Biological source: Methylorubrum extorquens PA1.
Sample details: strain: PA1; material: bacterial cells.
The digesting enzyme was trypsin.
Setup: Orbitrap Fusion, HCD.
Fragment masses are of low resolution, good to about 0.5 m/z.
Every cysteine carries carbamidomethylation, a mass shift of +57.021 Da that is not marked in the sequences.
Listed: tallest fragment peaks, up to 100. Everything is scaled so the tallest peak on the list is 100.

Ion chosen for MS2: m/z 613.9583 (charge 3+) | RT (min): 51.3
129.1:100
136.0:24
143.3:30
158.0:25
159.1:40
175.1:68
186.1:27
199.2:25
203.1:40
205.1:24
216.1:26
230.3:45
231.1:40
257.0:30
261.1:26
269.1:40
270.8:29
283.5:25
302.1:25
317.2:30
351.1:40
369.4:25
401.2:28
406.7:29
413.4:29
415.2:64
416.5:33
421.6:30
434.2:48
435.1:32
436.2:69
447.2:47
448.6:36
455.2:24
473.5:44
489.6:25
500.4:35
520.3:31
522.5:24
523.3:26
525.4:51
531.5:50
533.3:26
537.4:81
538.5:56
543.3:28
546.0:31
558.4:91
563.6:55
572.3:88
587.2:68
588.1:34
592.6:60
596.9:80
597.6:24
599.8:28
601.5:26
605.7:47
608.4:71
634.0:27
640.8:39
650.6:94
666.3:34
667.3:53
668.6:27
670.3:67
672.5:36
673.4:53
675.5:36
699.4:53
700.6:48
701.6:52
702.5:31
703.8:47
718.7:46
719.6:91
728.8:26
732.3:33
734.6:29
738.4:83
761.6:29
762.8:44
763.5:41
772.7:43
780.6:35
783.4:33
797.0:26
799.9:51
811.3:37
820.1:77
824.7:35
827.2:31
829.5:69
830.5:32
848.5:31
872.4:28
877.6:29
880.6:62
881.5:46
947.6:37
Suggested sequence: SDNRVQEMTEITTGMK (99%)
PTMs: none
Elemental formula: C73H126N22O29S2
Theoretical neutral mass: 1838.8502 Da
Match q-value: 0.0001
From protein: Replicative DNA helicase (dnaB, A0A1S1NYT4)
Location: 359-374
Taxon: Methylorubrum extorquens
Stretches of unproven order: S1-D2, R4-V5, Q6-E7, T13-K16
Fragment assignments:
  203.1 b2
  261.1 y2-NH3
  317.2 b3
  436.2 y4
  455.2 b4-H2O
  522.5 b9-H2O++
  531.5 b9++
  537.4 y5
  572.3 b5
  650.6 y6
  761.6 y7-H2O
  762.8 y13++
  829.5 b7
  830.5 b7 isotope
  880.6 y8